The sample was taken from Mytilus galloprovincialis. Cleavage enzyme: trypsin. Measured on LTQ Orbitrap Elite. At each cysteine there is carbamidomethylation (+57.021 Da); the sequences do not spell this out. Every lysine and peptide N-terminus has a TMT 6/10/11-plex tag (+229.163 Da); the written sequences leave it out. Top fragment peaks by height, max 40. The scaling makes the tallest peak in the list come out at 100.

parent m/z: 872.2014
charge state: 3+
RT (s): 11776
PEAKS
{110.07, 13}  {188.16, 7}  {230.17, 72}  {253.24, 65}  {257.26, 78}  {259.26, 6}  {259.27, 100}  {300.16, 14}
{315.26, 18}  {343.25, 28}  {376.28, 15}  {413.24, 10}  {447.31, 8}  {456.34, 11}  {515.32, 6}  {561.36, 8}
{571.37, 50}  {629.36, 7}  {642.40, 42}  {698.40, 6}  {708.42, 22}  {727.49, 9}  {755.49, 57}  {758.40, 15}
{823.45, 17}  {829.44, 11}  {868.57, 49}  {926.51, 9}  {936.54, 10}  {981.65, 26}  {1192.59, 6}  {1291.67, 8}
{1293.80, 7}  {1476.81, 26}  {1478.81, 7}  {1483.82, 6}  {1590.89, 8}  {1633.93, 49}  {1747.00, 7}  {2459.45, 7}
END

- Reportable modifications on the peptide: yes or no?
  No modifications to list.

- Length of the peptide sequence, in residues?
  17 residues.

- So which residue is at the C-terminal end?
  Lysine (K)

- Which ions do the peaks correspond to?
  cleaved tag = 230.17; internal IDA = 300.16; a1 = 315.26; b1 = 343.25; y1 = 376.28; internal IDAL = 413.24; y2 = 447.31; b2 = 456.34; y3 = 561.36; b3 = 571.37; b4 = 642.40; internal PQDK = 698.40; y4 = 708.42; a5 = 727.49; b5 = 755.49; y5 = 823.45; b6 = 868.57; internal PQDKID = 926.51; y6 = 936.54; b7 = 981.65; y7 = 1293.80; y10 = 1633.93; y11 = 1747.00

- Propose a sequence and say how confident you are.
  LIDALLLPQDKIDFNAK, very high

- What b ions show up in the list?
  b1, b2, b3, b4, b5, b6 and b7.

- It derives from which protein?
  Transgelin (MGAL_10B079696, A0A8B6CXP9), residues 71 to 87.